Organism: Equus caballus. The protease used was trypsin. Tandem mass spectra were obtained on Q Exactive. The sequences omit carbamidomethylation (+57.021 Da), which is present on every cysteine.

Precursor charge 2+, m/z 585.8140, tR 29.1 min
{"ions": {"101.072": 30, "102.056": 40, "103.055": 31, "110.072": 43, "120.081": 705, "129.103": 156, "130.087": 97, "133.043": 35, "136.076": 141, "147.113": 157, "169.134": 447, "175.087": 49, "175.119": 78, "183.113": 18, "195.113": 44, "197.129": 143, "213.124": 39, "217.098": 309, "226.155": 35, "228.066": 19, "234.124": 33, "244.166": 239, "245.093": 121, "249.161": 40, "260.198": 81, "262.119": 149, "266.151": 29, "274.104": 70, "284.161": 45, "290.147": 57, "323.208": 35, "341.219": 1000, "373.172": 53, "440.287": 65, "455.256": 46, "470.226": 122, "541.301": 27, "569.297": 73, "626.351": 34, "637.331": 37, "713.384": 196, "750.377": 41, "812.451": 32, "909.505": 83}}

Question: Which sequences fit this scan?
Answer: FNPVSGEVPPK
Match confidence: confident, 99%

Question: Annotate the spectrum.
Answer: imm(E) 102.056; imm(F) 120.081; y1-H2O 129.103; y1-NH3 130.087; y1 147.113; PV-CO internal 169.134; PP internal 195.113; PV internal 197.129; y2-H2O 226.155; a2 234.124; y2 244.166; b2-NH3 245.093; b2 262.119; PVS-H2O internal 266.151; SGE internal 274.104; PVS internal 284.161; y3-H2O 323.208; y3 341.219; VSGE internal 373.172; y4 440.287; y9^2+ 455.256; PVSGE internal 470.226; PVSGEV internal 569.297; y6 626.351; y7 713.384; y8 812.451; y9 909.505

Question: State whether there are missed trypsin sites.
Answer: No.

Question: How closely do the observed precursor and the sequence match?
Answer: The theoretical value, m/z 585.8113, yields a relative error of +4.6 ppm.